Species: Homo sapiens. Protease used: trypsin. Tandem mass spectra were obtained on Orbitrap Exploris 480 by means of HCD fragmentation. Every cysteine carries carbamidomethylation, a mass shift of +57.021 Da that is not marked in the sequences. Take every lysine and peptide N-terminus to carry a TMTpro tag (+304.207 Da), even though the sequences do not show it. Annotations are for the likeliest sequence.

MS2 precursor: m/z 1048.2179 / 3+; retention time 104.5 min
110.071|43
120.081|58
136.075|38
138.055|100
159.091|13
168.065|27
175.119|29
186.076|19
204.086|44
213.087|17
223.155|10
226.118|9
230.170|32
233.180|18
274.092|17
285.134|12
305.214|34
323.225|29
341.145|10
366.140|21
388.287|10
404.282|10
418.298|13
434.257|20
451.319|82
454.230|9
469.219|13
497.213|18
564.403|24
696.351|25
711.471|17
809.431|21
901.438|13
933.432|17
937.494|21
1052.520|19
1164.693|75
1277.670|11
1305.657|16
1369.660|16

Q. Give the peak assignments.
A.
imm(H) 110.071
imm(F) 120.081
internal-PD 213.087
internal-FH 285.134
intact tag 305.214
internal-PEN 341.145
b1 434.257
y1 451.319
internal-IPEN 454.230
internal-PDFH 497.213
y2 564.403
b3 696.351
y3 711.471
b4 809.431
b13^2 933.432
b5 937.494
b6 1052.520
y7 1164.693
b9-CH4SO 1305.657
b9 1369.660

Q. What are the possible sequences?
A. EFN[+0.9840]LQN[+0.9840]M[+15.9949]GLPDFHIPENLFLK (prob. 90%)

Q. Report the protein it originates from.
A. Apolipoprotein B-100 (APOB, P04114), residues 1260 to 1280.

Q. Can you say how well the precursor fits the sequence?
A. Calculated m/z 1048.2187 implies an error of -0.7 ppm.

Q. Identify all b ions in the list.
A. b1, b3, b4, b5, b6, b9 and b13.

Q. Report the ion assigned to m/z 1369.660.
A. That peak, m/z 1369.660, is b9: the first 9 residues (EFNLQNMGL), charge 1+.